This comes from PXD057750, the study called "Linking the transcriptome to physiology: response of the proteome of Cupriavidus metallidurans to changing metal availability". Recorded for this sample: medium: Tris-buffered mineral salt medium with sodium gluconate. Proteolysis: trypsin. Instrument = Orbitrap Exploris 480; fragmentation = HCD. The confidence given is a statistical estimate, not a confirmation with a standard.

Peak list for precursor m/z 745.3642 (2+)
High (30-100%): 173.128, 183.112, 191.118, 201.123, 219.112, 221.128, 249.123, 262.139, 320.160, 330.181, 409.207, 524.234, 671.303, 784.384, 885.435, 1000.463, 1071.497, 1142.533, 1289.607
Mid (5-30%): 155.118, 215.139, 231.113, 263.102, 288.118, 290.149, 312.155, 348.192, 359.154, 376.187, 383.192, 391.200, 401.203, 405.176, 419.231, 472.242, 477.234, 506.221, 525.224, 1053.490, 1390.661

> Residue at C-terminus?
Lysine [K].

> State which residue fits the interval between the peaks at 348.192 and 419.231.
The distance between the peaks is 71.039, which fits the residue mass of alanine (A), 71.037.

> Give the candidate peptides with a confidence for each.
VTFAADTLFDFDK
Estimated probability: 99%

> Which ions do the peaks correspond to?
173.128,a2
183.112,b2-H2O
191.118,internal FA-CO
201.123,b2
215.139,internal TL
219.112,internal FA
221.128,internal TF-CO
231.113,internal TF-H2O
249.123,internal TF
262.139,y2
263.102,internal FD
288.118,internal ADT
290.149,internal FAA
320.160,internal TFA
330.181,b3-H2O
348.192,b3
359.154,internal AADT
376.187,internal LFD
391.200,y3-H2O
401.203,internal ADTL
405.176,internal FAAD
409.207,y3
419.231,b4
477.234,internal DTLF
506.221,y4-H2O
524.234,y4
671.303,y5
784.384,y6
885.435,y7
1000.463,y8
1053.490,y9-H2O
1071.497,y9
1142.533,y10
1289.607,y11
1390.661,y12